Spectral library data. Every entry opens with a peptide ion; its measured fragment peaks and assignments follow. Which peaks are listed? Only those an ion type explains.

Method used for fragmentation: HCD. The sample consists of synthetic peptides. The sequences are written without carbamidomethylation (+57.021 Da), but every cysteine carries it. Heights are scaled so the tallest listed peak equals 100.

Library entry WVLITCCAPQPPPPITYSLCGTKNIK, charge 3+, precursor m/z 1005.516
159.091 2 Imm-W
226.119 7 internal PQ
258.160 10 a2
286.155 17 b2
392.106 3 internal CCA
399.239 18 b3
457.185 1 internal CAPQ
484.328 3 a4
493.153 4 internal TCCA
512.322 5 b4
613.369 2 b5
747.902 2 y13^2
796.430 17 y14^2
820.431 5 y7
844.956 13 y15^2
884.977 4 y16-17^2
893.482 100 y16^2
915.428 2 b7-18
949.000 2 y17-17^2
997.521 3 y18-17^2
999.504 2 parent-18^3
1020.549 3 y9
1041.561 6 y19^2
1121.575 4 y20^2
1183.608 2 y10
1201.584 5 y21^2
1229.581 8 b10
1252.111 10 y22^2
1284.657 3 y11
1308.652 2 y23^2
1309.153 5 y23^2 iso1
1365.188 3 y24^2
1494.788 3 y13
1591.853 8 y14
1688.902 5 y15
1785.953 8 y16
Confidence in the match: high

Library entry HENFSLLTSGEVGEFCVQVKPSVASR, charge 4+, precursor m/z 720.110
110.071 4 Imm-H
120.081 6 Imm-F
133.043 3 Imm-C(cam)
187.071 5 internal GE
201.122 3 internal SL
274.103 6 internal SGE
286.139 3 internal GEV
355.665 4 b6-18^2
375.151 6 internal TSGE
421.213 6 b7^2
462.732 6 b8-18^2
471.738 12 b8^2
506.248 10 b9-18^2
528.218 3 b4
534.759 10 b10-18^2
597.242 4 b5-18
599.278 5 b11-18^2
608.286 4 b11^2
615.251 5 b5
615.836 7 y11^2
616.340 26 y6
689.370 16 y12^2
710.324 9 b6-18
715.605 7 parent-18^4
715.855 10 parent-17^4
716.108 13 parent-17^4 iso1
728.334 27 b6
744.436 9 y7
753.889 15 y13^2
782.401 100 y14^2
813.426 3 a7
831.935 36 y15^2
841.420 28 b7
843.506 4 y8
896.455 10 y16^2
924.453 6 b8-18
924.966 25 y17^2
942.463 9 b8
968.483 16 y18^2
971.569 6 y9
1019.005 10 y19^2
1019.507 14 y19^2 iso1
1029.498 3 b9
1215.560 12 b11
Confidence in the match: high